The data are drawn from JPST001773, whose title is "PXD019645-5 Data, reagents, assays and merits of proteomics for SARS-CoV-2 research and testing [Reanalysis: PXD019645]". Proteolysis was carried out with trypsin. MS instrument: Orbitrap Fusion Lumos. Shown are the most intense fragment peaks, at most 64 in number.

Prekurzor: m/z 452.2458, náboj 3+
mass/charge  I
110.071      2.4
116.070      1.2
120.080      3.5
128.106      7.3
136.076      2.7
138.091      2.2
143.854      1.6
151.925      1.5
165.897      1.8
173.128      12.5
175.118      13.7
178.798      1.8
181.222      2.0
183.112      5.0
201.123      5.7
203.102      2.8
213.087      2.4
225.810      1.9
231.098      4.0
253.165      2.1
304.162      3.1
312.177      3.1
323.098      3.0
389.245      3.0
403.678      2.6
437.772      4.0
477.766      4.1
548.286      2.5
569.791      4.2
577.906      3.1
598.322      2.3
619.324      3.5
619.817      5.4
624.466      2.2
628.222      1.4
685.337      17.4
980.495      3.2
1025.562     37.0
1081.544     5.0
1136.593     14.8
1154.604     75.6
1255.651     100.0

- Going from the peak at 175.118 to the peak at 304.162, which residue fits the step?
  Measured gap 129.044 versus residue mass 129.043: a match to glutamate (E).

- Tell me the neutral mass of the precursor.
  The calculation (m/z − 1.00728) × 3 returns 1353.716 Da.

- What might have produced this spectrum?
  VTEALRPFHER
Est. probability: 99%

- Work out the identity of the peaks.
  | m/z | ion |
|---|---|
| 110.071 | imm H |
| 120.080 | imm F |
| 173.128 | a2+ |
| 175.118 | y1+ |
| 183.112 | b2-H2O+ |
| 201.123 | b2+ |
| 203.102 | internal TE-CO |
| 213.087 | internal TE-H2O |
| 231.098 | internal TE |
| 304.162 | y2+ |
| 477.766 | y7++ |
| 619.324 | y10-H2O++ |
| 619.817 | y10-NH3++ |
| 685.337 | y5+ |
| 1025.562 | y8+ |
| 1136.593 | y9-H2O+ |
| 1154.604 | y9+ |
| 1255.651 | y10+ |

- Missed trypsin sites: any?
  No.